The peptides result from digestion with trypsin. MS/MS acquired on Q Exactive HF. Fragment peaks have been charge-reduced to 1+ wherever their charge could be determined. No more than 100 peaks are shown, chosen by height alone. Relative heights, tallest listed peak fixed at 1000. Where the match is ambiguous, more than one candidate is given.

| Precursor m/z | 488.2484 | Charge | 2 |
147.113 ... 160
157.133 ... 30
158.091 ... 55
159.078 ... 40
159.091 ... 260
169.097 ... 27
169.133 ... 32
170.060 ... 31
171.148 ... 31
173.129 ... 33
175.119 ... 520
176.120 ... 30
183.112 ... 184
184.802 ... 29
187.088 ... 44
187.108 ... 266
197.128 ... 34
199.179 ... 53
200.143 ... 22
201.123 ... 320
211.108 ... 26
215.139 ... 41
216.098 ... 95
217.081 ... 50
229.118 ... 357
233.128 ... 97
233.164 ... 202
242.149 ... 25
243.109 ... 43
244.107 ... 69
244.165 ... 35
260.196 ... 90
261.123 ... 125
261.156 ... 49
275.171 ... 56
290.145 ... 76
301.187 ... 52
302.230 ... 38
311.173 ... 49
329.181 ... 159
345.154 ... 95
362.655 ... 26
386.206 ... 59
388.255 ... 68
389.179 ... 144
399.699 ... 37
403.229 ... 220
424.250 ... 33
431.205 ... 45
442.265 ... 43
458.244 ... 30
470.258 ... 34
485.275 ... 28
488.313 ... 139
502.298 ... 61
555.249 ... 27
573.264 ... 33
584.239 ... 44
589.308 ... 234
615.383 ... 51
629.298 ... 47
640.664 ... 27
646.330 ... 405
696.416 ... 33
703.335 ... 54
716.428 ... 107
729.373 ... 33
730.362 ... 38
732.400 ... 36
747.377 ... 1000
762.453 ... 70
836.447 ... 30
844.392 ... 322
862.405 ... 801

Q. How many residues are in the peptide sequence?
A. 8 residues.

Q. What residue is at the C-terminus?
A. Arginine, i.e. R.

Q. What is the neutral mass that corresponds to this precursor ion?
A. Take the m/z, subtract 1.00728, multiply what remains by 2, and you get 974.482 Da.

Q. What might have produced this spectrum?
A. IDTGWLDR - 0.99

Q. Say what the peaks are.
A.
158.09	y1-NH3
159.08	internal-TG
159.09	imm W
175.12	y1
176.12	y1 iso1
201.12	a2
211.11	b2-H2O
217.08	internal-DT
229.12	b2
244.11	internal-GW
290.15	y2
345.15	internal-TGW
386.21	y3-NH3
403.23	y3
573.26	b5
589.31	y4
629.30	y5-NH3
646.33	y5
729.37	y6-H2O
747.38	y6
844.39	y7-H2O
862.41	y7

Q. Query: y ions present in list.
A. y1, y2, y3, y4, y5, y6 and y7.

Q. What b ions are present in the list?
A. b2 and b5.